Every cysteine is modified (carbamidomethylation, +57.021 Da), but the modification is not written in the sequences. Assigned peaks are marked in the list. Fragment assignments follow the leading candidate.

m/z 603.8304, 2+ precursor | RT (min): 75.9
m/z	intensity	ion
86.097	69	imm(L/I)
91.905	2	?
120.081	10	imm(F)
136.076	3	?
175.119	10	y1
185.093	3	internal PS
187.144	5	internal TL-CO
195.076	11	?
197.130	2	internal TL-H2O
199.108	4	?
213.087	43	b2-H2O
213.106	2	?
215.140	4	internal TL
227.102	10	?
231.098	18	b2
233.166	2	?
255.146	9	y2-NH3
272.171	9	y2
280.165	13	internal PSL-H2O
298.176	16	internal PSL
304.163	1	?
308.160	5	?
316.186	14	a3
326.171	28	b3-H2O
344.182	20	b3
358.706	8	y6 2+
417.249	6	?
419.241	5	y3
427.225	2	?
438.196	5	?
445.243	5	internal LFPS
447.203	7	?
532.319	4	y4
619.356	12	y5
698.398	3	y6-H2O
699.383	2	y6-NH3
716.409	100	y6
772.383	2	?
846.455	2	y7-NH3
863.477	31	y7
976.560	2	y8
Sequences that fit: {"(ac)-STLFPSLFPR": "99%"}
Modified residues: acetylation on the N-terminus
Molecular formula: C58H87N13O15
Calculated mass: 1205.6445 Da
Share of listed intensity explained: 88%
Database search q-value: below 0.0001
Residues whose order the peaks leave open: S1-T2

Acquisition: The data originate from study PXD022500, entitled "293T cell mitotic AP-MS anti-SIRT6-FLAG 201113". This sample is of Homo sapiens origin. The sample: strain: HEK293T; material: cells; treatment: paclitaxel (mitotic arrest); time: mitosis; medium: DMEM with 10% fetal bovine serum; extract: anti-FLAG immunoprecipitation, in-gel digest. The digest was prepared with trypsin. Fragmentation: HCD; instrument: Q Exactive HF.